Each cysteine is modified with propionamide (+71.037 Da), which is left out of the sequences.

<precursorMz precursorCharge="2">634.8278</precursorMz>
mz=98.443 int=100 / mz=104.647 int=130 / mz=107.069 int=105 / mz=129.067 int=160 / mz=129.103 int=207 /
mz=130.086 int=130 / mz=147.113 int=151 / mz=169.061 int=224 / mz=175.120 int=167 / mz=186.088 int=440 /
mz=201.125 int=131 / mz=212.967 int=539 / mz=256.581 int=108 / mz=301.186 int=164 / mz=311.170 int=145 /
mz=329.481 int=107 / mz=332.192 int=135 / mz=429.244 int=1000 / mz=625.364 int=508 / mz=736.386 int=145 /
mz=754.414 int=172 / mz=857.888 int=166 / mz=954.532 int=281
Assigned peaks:
- y1-H2O, 129.103
- y1-NH3, 130.086
- y1, 147.113
- b2-NH3, 169.061
- b2, 186.088
- int(SL), 201.125
- y3, 332.192
- y4, 429.244
- y6, 625.364
- y7-H2O, 736.386
- y7, 754.414
- y9, 954.532
Top candidate: GQESLEPVPGQK (0.99)
Elemental formula: C54H89N15O20
Theoretical neutral mass: 1267.6408 Da
Mass error: +0.2 ppm
Species: Bos taurus
Residues the ladder does not order: G1-Q2, S4-L5, P7-V8, G10-Q11

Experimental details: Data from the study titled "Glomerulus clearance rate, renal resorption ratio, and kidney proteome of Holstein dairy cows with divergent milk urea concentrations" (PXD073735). The sample material stems from Bos taurus. Conditions of this sample: strain: German Holstein; material: kidney cortex and medulla; medium: total mixed ration, 15% crude protein. Proteolysis was carried out with trypsin. Instrument used: Q Exactive HF.